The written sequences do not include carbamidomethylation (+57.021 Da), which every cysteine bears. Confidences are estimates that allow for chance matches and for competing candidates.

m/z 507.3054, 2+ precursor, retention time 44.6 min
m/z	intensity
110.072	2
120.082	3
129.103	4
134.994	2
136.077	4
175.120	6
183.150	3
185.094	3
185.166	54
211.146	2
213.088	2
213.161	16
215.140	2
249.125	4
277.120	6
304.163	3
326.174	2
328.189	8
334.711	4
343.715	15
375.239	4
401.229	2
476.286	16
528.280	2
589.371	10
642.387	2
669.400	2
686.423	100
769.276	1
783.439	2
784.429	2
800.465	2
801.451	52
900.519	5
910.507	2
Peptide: LVDPLTTVR, 99%
Modified residues: none | Chemical formula: C45H80N12O14 | Theoretical neutral mass: 1012.5917 Da | Precursor error: +4.5 ppm | Explained intensity: 89% | Bonds covered: 7 of 8 | Measured neutral mass: 1012.596 Da
Marked peaks: 686.423 y6 | 185.166 a2 | 801.451 y7 | 213.161 b2 | 476.286 y4 | 343.715 y6²⁺ | 589.371 y5 | 328.189 b3 | 175.120 y1 | 900.519 y8 | 375.239 y3 | 334.711 y6-H2O²⁺ | 185.094 internal DP-CO | 183.150 internal PL-CO | 783.439 y7-H2O | 401.229 y7²⁺ | 784.429 y7-NH3 | 213.088 internal DP | 215.140 internal LT | 211.146 internal PL | 669.400 y6-NH3 | 326.174 internal DPL

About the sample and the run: The sample is from Homo sapiens. For these spectra the fragmentation method was HCD.